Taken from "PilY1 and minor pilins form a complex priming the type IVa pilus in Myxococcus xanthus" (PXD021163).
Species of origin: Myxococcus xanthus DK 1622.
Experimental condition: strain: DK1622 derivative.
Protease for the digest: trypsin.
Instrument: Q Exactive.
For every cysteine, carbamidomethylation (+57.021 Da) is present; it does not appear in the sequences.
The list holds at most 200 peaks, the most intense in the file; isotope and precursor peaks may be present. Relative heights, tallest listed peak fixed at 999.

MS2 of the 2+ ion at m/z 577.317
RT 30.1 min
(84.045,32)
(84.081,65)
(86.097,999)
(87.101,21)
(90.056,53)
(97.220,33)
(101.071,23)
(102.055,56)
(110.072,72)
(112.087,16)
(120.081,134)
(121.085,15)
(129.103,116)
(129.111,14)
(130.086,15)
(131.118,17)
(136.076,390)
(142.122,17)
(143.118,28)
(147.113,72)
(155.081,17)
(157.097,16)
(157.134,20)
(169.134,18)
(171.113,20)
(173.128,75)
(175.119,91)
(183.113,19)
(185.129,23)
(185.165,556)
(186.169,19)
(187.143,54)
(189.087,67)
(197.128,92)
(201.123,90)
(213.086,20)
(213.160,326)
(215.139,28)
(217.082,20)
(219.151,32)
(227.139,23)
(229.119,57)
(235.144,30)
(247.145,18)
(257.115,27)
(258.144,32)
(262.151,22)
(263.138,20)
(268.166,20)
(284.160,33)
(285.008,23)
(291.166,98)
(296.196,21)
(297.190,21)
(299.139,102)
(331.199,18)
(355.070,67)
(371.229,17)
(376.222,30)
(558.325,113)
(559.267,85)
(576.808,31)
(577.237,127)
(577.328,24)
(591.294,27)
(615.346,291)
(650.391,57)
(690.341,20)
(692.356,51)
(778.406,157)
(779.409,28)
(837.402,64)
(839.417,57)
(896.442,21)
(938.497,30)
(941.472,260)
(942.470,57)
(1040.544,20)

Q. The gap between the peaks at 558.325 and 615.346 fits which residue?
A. Gap: 57.021 | Match: glycine (G) | Residue mass: 57.021

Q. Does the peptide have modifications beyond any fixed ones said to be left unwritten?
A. Negative.

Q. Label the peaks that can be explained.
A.
  147.11 y1 +K
  291.17 y3 +SG
  558.33 y6 +PGL
  615.35 y7 +G
  778.41 y8 +Y
  941.47 y9 +Y
  1040.54 y10 +V
  213.16 b2 +IV
  376.22 b3 +Y
  129.10 y1-18
  130.09 y1-17
  185.17 a2
  143.12 int(GL-28)
  155.08 int(GP)
  171.11 int(GL)
  173.13 int(LS-28)
  183.11 int(LS-18)
  201.12 int(LS)
  235.14 int(VY-28)
  258.14 int(GLS)
  263.14 int(VY)
  268.17 int(PGL)
  84.08 Imm-K-17
  86.10 Imm-L/I
  136.08 Imm-Y
  87.10 Imm-L/I iso1
  186.17 a2 iso1
  779.41 y8 iso1
  942.47 y9 iso1

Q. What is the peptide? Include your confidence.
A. IVYYGPGLSGK
Estimated confidence: 99%

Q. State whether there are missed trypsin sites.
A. No, none.

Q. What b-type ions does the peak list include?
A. b2 and b3.